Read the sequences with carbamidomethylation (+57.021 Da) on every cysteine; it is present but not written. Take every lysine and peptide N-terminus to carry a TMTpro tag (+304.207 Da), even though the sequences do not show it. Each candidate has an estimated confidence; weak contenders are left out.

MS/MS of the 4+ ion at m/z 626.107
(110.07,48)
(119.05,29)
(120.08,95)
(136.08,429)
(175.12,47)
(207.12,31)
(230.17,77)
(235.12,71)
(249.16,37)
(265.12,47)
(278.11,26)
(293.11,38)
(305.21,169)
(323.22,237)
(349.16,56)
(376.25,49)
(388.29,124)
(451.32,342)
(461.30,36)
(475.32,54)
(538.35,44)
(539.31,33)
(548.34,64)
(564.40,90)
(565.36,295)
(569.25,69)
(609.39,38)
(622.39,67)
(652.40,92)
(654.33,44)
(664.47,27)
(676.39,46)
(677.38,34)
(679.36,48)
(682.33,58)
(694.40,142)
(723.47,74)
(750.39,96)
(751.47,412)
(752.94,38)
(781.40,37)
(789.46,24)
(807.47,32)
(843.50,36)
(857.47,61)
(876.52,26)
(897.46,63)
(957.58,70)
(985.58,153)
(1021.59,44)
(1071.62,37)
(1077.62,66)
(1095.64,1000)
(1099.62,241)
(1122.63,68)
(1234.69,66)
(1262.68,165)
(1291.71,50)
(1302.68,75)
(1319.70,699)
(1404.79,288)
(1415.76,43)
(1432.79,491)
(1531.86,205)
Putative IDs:
* FSLVPHNYGLVLYENK (prob. 99%)
Formula: C106[13C]14H183N23[15N]4O30
Bonds covered: 13 of 15
Source protein: Protein Niban 2 (Niban2, Q8R1F1)
Organism: Mus musculus
Order taken from the database: F1-S2, P5-H6
Annotated peaks:
b9	1319.70
b10	1432.79
Imm-Y	136.08
b4	751.47
y1	451.32
y2	565.36
a10	1404.79
b7	1099.62
b11	1531.86
tag ion	305.21
b8	1262.68
b6	985.58
y3	694.40
Imm-F	120.08
b3	652.40
b9-NH3	1302.68
a4	723.47
int PH	235.12
a6	957.58
int PHNYG	569.25
a8	1234.69
y2-NH3	548.34
y4	857.47
int PHNYGL	682.33
int PHN	349.16
a9	1291.71
Imm-H	110.07
int YE-CO	265.12
y3-H2O	676.39
b10-NH3	1415.76
int YE	293.11
a7	1071.62
y3-NH3	677.38
b2	539.31
int PH-CO	207.12
int NY	278.11

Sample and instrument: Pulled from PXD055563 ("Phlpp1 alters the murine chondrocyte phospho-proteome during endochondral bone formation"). Taxon: Mus musculus. Recorded for this sample: material: chondrocytes; extract: total protein (unenriched); fraction: 10. The digestion used trypsin. Instrument: Orbitrap Fusion Lumos.